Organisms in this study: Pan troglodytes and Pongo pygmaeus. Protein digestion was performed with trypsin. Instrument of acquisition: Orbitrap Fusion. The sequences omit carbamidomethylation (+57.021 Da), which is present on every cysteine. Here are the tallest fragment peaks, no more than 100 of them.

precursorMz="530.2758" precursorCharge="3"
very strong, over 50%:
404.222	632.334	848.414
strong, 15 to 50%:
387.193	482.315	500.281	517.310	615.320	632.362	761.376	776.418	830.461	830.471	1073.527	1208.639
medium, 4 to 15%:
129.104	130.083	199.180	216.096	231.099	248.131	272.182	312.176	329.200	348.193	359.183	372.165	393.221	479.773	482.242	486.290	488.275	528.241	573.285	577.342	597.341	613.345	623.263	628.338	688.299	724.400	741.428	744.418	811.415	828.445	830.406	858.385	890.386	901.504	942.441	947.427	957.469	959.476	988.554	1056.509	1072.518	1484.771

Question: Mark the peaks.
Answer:
y3 404.22
y4 517.31
y5 632.33
y6 761.38
y7 848.41
b4 500.28
b5 613.35
b6 741.43
b7 828.45
b9 1072.52
y3-NH3 387.19
y5-NH3 615.32
y7-H2O 830.41
b6-NH3 724.40
b7-NH3 811.42
b9-NH3++ 528.24

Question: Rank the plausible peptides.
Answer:
- LKEELQSEDLQTR: 0.99

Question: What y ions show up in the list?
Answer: y3, y4, y5, y6 and y7.

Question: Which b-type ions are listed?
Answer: b4, b5, b6, b7 and b9.

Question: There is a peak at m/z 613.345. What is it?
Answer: The signal at m/z 613.345 is annotated b5: the first 5 residues (LKEEL), charge 1+.

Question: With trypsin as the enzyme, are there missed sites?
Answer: 1 missed: after K2.